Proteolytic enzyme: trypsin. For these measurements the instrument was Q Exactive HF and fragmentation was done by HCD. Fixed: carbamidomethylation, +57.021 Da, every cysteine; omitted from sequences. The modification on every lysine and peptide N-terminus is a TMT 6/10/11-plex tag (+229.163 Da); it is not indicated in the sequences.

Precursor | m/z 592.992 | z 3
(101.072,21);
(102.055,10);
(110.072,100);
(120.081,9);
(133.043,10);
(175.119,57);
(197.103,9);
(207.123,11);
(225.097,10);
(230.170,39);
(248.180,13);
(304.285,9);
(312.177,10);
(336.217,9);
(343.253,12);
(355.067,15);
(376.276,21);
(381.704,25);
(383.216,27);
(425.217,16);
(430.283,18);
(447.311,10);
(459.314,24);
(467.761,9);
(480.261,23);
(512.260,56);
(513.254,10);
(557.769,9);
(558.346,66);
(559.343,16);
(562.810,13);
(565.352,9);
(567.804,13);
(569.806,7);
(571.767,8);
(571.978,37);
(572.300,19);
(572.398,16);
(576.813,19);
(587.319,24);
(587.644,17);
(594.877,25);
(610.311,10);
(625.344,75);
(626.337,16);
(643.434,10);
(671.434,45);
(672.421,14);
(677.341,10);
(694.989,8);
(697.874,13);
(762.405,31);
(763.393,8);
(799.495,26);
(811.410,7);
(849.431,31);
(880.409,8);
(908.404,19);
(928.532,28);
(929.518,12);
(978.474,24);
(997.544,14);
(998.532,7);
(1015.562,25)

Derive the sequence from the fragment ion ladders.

Precursor: m/z 592.992; charge: 3+; neutral mass: 1775.954 Da.

y ladder (C-terminus first), start = water + proton (19.018):
y1 175.119: +156.101 = R
y2 312.177: +137.058 = H
y3 383.216: +71.039 = A
y4 512.260: +129.044 = E
y5 625.344: +113.084 = L/I
y6 762.405: +137.061 = H
y7 849.431: +87.026 = S
y8 978.474: +129.043 = E
Step from the final y ion to the whole peptide (MH+): 798.49 = a gap (residues unknown)

Reading the b ions from the N-terminus, with a proton (1.007) as the start:
b1 343.253: +342.246 = L/I with the terminal +229.16
b2 430.283: +87.030 = S
b3 558.346: +128.063 = Q
b4 671.434: +113.088 = L/I
b5 799.495: +128.061 = Q
b6 928.532: +129.037 = E
b7 1015.562: +87.030 = S

The matched peptide reads LSQLQESHLEAHR and has a calculated mass of 1775.948 Da. Caveat: nothing in these steps tells L from I.

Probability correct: 99%
Labelled peaks: 175.119 is y1 | 312.177 is y2 | 383.216 is y3 | 512.260 is y4 | 625.344 is y5 | 762.405 is y6 | 381.704 is y6^2+ | 849.431 is y7 | 425.217 is y7^2+ | 978.474 is y8 | 610.311 is y10^2+ | 343.253 is b1 | 430.283 is b2 | 558.346 is b3 | 671.434 is b4 | 799.495 is b5 | 928.532 is b6 | 1015.562 is b7 | 576.813 is b8^2+ | 697.874 is b10^2+ | 997.544 is b7-H2O | 998.532 is b7-NH3 | 567.804 is b8-H2O^2+ | 643.434 is a4 | 587.319 is p-NH3^3+ | 197.103 is internal SH-CO | 225.097 is internal SH | 101.072 is imm Q | 102.055 is imm E | 110.072 is imm H | 230.170 is tag ion